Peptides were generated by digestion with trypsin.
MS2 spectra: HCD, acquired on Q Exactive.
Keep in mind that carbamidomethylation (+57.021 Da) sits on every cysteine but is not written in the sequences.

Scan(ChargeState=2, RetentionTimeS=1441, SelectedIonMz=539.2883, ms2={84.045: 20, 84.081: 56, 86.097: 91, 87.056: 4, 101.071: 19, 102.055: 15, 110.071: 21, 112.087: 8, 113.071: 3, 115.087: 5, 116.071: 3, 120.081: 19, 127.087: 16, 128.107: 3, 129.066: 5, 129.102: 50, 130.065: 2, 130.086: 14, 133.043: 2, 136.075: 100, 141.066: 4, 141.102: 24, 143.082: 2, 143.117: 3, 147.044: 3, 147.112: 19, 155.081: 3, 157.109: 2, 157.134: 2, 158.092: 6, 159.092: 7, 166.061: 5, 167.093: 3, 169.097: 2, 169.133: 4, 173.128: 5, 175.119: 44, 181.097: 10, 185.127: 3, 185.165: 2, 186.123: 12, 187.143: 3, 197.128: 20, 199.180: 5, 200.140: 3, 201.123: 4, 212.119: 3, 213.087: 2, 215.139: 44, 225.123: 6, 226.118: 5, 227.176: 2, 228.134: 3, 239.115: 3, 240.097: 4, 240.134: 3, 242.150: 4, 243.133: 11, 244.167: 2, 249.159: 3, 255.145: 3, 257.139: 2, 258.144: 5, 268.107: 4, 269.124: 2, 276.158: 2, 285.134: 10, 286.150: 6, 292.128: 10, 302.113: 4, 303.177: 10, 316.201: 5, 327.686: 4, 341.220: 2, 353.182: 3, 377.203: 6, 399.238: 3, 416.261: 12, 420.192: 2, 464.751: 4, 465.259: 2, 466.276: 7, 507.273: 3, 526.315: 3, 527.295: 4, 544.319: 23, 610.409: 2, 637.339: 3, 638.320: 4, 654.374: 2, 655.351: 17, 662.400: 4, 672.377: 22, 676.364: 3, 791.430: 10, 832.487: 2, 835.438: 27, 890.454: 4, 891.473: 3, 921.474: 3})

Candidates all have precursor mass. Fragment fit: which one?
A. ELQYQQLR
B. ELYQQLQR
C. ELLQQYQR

B
Tally of matched b and y ions: 5 for A, 7 for B and 4 for C.

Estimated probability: 0.99
Peak annotations: 84.045 E-18 immonium, 86.097 L/I immonium, 101.071 Q immonium, 102.055 a1, 112.087 R-17 immonium, 136.075 Y immonium, 157.109 y1-18, 158.092 y1-17, 175.119 y1, 215.139 a2, 225.123 b2-18, 242.150 internal-QL, 243.133 b2, 286.150 y2-17, 292.128 internal-YQ, 303.177 y2, 399.238 y3-17, 416.261 y3, 527.295 y4-17, 544.319 y4, 655.351 y5-17, 672.377 y5, 835.438 y6